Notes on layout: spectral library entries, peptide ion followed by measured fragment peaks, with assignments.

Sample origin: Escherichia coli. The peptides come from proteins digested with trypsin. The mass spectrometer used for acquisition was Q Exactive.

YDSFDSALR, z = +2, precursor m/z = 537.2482
BEGIN PEAKS
[84.045,2]
[84.081,4]
[86.097,16] (Imm-L/I)
[91.055,3]
[97.372,2]
[102.055,6]
[110.072,2]
[115.087,7]
[119.049,4]
[120.081,10] (Imm-F)
[129.102,5]
[136.076,100] (Imm-Y)
[143.081,11]
[143.118,1]
[159.077,4] (int SA)
[175.119,13] (y(1))
[201.123,4]
[207.112,10] (int SF-CO)
[233.092,13]
[235.107,2] (int SF)
[251.102,18] (a(2))
[272.124,5]
[276.167,9]
[279.097,16] (b(2))
[299.061,3]
[300.062,4]
[348.119,4] (b(3)-H2O)
[366.130,4] (b(3))
[446.271,16] (y(4))
[480.262,1]
[490.265,2]
[561.299,11] (y(5))
[589.333,4]
[666.315,3]
[702.412,5]
[708.367,7] (y(6))
[767.364,1]
[795.397,23] (y(7))
[892.411,1] (y(8)-H2O)
[910.423,10] (y(8))
END PEAKS
Assignment confidence: 99%

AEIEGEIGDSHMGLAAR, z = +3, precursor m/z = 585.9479
BEGIN PEAKS
[136.075,8]
[155.081,16]
[160.367,4]
[169.061,4] (int EG-H2O)
[170.117,16]
[173.092,84] (a(2))
[175.119,15] (y(1))
[187.071,18] (int EG)
[197.129,7]
[199.180,20]
[201.087,100] (b(2))
[207.113,4]
[215.138,29] (int EI-CO)
[225.100,5] (int SH)
[225.123,5] (int EI-H2O)
[227.175,5]
[233.165,9]
[243.133,28] (int EI)
[246.156,4] (y(2))
[251.102,16]
[286.138,4] (int IGD)
[298.102,7] (int EGE-H2O)
[300.156,6] (int IEG)
[314.172,8] (b(3))
[316.114,22] (int EGE)
[317.192,7] (y(3))
[365.180,5]
[487.298,33] (y(5))
[543.313,7]
[618.341,34] (y(6))
[755.388,12] (y(7))
[842.426,25] (y(8))
[911.374,5]
[943.473,15]
[957.441,7] (y(9))
[1014.474,46] (y(10))
[1127.556,6] (y(11))
END PEAKS
Assignment confidence: 99%

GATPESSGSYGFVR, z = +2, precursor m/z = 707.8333
BEGIN PEAKS
[101.071,22] (a(2))
[129.066,16] (b(2))
[129.102,19]
[130.086,14]
[147.112,9]
[153.103,5]
[157.097,5]
[163.740,4]
[171.112,12] (int TP-CO)
[173.093,4] (int AT)
[175.119,32] (y(1))
[181.097,14] (int TP-H2O)
[184.108,16]
[185.092,18]
[199.108,65] (int TP)
[200.139,4]
[209.091,4] (int PE-H2O)
[212.102,4] (b(3)-H2O)
[216.134,6]
[227.102,83] (int PE)
[230.113,20] (b(3))
[234.145,8]
[291.164,4]
[296.123,4] (int PES-H2O)
[310.139,5]
[314.134,19] (int PES)
[348.186,13]
[478.279,8] (y(4))
[593.273,8] (y(11)^2)
[641.337,7] (y(5))
[728.376,5] (y(6))
[785.393,28] (y(7))
[872.423,36] (y(8))
[959.455,100] (y(9))
[967.516,5]
[1088.495,38] (y(10))
[1185.556,54] (y(11))
END PEAKS
Assignment confidence: 99%

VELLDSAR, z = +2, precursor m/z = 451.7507
BEGIN PEAKS
[69.435,2]
[69.438,1]
[70.066,1]
[72.081,100] (Imm-V)
[84.081,1]
[86.097,30] (Imm-L/I)
[102.055,7] (Imm-E)
[104.053,4]
[129.102,1]
[143.118,26]
[147.112,1]
[171.112,7]
[175.119,6] (y(1))
[183.113,2]
[199.180,2]
[201.123,40] (a(2))
[215.139,1]
[229.118,36] (b(2))
[244.166,4]
[261.156,3]
[333.188,13] (y(3))
[342.201,5] (b(3))
[358.161,1]
[448.215,13] (y(4))
[561.300,14] (y(5))
[618.306,2]
[674.382,24] (y(6))
[731.391,4]
[803.424,6] (y(7))
END PEAKS
Assignment confidence: 99%